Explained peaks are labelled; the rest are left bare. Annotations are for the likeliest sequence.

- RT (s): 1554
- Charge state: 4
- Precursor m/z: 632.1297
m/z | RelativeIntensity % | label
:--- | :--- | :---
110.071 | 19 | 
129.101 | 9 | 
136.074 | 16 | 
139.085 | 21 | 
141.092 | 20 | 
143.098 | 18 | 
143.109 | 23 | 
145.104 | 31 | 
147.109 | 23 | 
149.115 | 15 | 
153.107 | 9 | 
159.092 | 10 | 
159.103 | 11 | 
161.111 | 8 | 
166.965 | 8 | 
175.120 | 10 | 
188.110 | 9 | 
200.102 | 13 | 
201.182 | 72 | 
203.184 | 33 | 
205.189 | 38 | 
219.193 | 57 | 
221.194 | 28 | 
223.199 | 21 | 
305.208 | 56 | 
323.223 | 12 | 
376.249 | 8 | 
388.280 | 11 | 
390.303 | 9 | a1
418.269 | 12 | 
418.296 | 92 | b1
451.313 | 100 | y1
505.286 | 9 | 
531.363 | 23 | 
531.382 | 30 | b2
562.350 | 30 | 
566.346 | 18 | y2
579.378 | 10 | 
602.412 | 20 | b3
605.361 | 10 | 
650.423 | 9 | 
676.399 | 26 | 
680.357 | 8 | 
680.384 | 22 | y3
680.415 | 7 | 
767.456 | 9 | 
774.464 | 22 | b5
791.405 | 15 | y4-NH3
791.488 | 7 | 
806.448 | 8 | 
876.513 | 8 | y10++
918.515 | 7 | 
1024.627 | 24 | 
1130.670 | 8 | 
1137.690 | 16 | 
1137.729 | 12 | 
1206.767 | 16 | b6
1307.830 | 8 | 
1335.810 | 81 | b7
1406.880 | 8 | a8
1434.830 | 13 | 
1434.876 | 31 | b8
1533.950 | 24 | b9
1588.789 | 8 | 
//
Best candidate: (itraq8)-IIAGDK(itraq8)EVVIAQNDK(itraq8) - 0.99
Explained intensity: 36%
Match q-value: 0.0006
Observed mass: 2524.490 Da

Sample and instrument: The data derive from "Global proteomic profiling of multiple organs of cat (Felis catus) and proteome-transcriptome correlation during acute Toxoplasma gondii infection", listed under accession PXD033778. The sample material stems from Felis catus. Sample details: time: 7 days post-infection. The digesting enzyme was trypsin. For these measurements the instrument was TripleTOF 5600.